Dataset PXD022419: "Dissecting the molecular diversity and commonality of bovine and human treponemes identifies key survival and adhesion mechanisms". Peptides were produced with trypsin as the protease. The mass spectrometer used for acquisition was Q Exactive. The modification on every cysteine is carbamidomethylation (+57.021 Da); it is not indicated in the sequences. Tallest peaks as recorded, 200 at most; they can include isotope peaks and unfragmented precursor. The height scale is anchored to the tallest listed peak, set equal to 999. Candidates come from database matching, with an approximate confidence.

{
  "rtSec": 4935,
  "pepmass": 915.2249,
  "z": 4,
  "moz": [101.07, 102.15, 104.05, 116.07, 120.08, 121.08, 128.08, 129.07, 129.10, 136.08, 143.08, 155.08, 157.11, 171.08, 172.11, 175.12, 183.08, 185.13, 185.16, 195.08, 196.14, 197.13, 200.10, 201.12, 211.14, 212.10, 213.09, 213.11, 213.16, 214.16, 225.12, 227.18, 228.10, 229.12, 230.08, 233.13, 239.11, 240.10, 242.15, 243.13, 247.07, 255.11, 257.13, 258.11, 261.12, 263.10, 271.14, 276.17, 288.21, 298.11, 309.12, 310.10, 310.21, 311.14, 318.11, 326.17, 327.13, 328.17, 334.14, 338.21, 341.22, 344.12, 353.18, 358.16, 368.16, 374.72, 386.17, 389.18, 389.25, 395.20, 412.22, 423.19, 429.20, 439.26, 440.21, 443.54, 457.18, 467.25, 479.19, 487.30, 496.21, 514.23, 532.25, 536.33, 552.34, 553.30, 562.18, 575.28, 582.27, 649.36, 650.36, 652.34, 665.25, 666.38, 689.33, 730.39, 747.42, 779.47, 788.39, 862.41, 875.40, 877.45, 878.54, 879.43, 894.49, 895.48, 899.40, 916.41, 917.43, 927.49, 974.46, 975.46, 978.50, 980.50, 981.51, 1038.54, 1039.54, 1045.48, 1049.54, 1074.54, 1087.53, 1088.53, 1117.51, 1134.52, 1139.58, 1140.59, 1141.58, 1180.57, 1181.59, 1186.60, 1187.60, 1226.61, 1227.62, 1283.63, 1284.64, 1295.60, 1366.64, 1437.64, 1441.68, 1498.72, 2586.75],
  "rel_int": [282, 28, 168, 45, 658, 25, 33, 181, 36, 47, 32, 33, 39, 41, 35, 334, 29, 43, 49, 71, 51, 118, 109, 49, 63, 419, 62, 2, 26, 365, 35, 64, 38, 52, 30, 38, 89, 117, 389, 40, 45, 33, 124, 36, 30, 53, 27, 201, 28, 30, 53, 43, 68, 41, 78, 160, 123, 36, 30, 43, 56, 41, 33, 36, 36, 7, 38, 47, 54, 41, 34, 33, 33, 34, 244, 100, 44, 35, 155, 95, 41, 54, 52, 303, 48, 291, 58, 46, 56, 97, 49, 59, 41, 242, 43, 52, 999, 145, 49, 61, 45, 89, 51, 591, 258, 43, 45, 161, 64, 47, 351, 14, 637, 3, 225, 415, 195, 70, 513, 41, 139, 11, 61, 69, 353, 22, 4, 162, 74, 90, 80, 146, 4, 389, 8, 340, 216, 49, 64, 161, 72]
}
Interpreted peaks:
175.12 → y1
276.17 → y2
389.25 → y3
879.43 → y7
978.50 → y8
1049.54 → y9
1180.57 → y10
1295.60 → y11
1366.64 → y12
212.10 → b2
327.13 → b3
440.21 → b4
553.30 → b5
666.38 → b6
779.47 → b7
878.54 → b8
157.11 → y1-H2O
862.41 → y7-NH3
582.27 → y10-NH3^2
195.08 → b2-NH3
309.12 → b3-H2O
310.10 → b3-NH3
423.19 → b4-NH3
649.36 → b6-NH3
412.22 → a4
143.08 → AA internal
172.11 → QA-CO internal
185.16 → LV-CO internal
200.10 → QA internal
201.12 → DI-CO internal
211.14 → PL internal
213.09 → PD internal
213.16 → LV internal
227.18 → IL internal
229.12 → DI internal
230.08 → ND internal
247.07 → DM internal
257.13 → QQ internal
258.11 → AAD internal
263.10 → DF internal
271.14 → QAA internal
310.21 → PLV internal
318.11 → ADM internal
326.17 → PDI internal
341.22 → VIQ internal
439.26 → PDIL internal
479.19 → PHED internal
552.34 → PDILL internal
689.33 → PHEDPL internal
101.07 → imm Q
104.05 → imm M
120.08 → imm F
121.08 → imm F+i
213.11 → b2+i
Candidate peptides:
1) NPDILLLVGEPHEDPLVIQQAADMAVNNDFITR, 99%
Chemical formula: C161H257N43O52S
Monoisotopic mass: 3656.8508 Da
Share of listed intensity explained: 48%
Bonds covered: 16 of 32
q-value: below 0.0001
Source protein: DUF3798 domain-containing protein (FUT82_04205, A0A0B7GZD5)
Observed mass: 3656.870 Da
Stretches of unproven order: N1-P2, G9-A21, N27-F30
Another precursor seems to contribute: QILEDAMDFALGGTGSTGSFPYGAALR/3 at m/z 915.78, with b2 242.15, y5 487.30, y6 650.36, y7 747.42, y8 894.49, b8 916.41, y9 981.51, y10 1038.54, b10 1134.52, y11 1139.58, y12 1226.61, y13 1283.63, y16 1498.72